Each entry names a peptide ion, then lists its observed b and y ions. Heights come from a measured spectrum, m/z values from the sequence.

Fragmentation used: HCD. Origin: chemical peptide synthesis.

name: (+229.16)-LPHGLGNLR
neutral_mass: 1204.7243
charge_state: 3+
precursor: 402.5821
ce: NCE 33
mz_array: [175.119,288.203,289.187,317.697,343.254,374.239,383.720,402.750,432.246,440.307,459.267,459.772,572.352,577.366,629.373,634.387,766.432,863.485]
intensity_array: [12.0,2.0,36.0,23.0,100.0,2.0,5.0,4.0,2.0,35.0,33.0,4.0,17.0,3.0,67.0,2.0,6.0,1.0]
ann: ["y1","y2","b3^2","b4^2","b1","b5^2","y7^2","b6^2","y8^2","b2","y4","b7^2","y5","b3","y6","b4","y7","y8"]

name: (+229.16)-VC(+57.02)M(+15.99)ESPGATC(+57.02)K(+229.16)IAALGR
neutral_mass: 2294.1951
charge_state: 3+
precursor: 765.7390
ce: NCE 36
mz_array: [175.119,232.140,329.239,345.224,416.262,479.324,487.299,489.269,559.339,600.383,609.863,636.305,645.382,673.892,722.419,765.935,830.456,848.417,852.379,903.974,904.959,940.478,975.996,983.989,1032.538,1061.049,1117.671,1218.719,1346.778,1443.830,1530.862]
intensity_array: [37.0,13.0,52.0,8.0,10.0,5.0,21.0,18.0,9.0,13.0,12.0,5.0,7.0,5.0,66.0,100.0,18.0,9.0,15.0,3.0,6.0,9.0,8.0,13.0,5.0,15.0,9.0,9.0,6.0,20.0,7.0]
ann: ["y1","y2","b1","y3","y4","y7^2","y5","b2","y8^2","y6","y9^2","b3","y10^2","y11^2","y12^2","y13^2","y14^2","b11^2","b5","y15^2","b12^2","b13^2","b14^2","y16^2","b15^2","b16^2","y8","y9","y11","y12","y13"]

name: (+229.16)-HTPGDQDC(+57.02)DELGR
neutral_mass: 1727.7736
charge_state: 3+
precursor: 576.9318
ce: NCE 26
mz_array: [175.119,232.140,234.642,283.168,311.679,345.224,367.229,369.193,375.166,432.679,433.222,468.277,474.267,490.735,496.709,554.222,570.751,589.294,622.351,628.264,631.259,681.783,692.785,737.378,749.325,777.838,864.352,980.464,992.410,1107.437,1164.459,1261.511]
intensity_array: [6.0,28.0,8.0,2.0,16.0,27.0,29.0,100.0,17.0,8.0,62.0,96.0,34.0,79.0,11.0,3.0,18.0,56.0,14.0,33.0,99.0,16.0,26.0,40.0,86.0,3.0,91.0,11.0,25.0,9.0,13.0,4.0]
ann: ["y1","y2","b2^2","b3^2","b4^2","y3","b1","b5^2","y6^2","y7^2","b6^2","b2","y4","b7^2","y8^2","y9^2","b8^2","y5","b4","b9^2","y11^2","y12^2","b10^2","b5","y6","b12^2","y7","b7","y8","y9","y10","y11"]

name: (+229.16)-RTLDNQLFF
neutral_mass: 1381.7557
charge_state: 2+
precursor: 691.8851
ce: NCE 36
mz_array: [166.086,313.155,358.219,386.271,415.240,479.269,535.811,600.403,609.346,715.430,829.473,957.531,1070.616,1217.684]
intensity_array: [10.0,13.0,37.0,4.0,16.0,100.0,37.0,2.0,14.0,23.0,17.0,42.0,16.0,3.0]
ann: ["y1","y2","b4^2","b1","b5^2","b6^2","b7^2","b3","b8^2","b4","b5","b6","b7","b8"]

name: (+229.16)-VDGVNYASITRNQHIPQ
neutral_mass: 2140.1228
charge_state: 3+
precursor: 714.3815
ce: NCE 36
mz_array: [147.076,244.129,329.239,357.213,444.266,501.287,600.355,703.385,714.398,760.407,824.436,877.462,892.475,892.966,948.499,949.508,1035.531]
intensity_array: [28.0,100.0,5.0,1.0,11.0,4.0,4.0,2.0,13.0,3.0,20.0,2.0,2.0,29.0,2.0,4.0,1.0]
ann: ["y1","y2","b1","y3","b2","b3","b4","b11^2","b5","b12^2","b13^2","b6","y7","b14^2","b7","b15^2","b8"]

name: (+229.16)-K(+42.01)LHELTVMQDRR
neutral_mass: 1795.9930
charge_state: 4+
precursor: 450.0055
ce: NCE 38
mz_array: [166.114,175.119,200.642,223.627,287.656,325.713,331.220,353.177,390.234,400.276,402.711,428.887,446.247,446.776,451.258,453.235,497.300,509.777,513.360,541.634,546.834,574.306,642.828,650.419,699.370,705.346,779.461,804.414,905.462]
intensity_array: [39.0,41.0,7.0,2.0,2.0,59.0,29.0,7.0,50.0,100.0,11.0,7.0,4.0,19.0,4.0,30.0,9.0,38.0,61.0,2.0,2.0,36.0,5.0,11.0,4.0,3.0,3.0,1.0,1.0]
ann: ["y2^2","y1","b1^2","y3^2","y4^2","b3^2","y2","y5^2","b4^2","b1","y6^2","y10^3","y3","b5^2","b9^3","y7^2","b6^2","y8^2","b2","b11^3","b7^2","y4","y10^2","b3","y11^2","y5","b4","y6","y7"]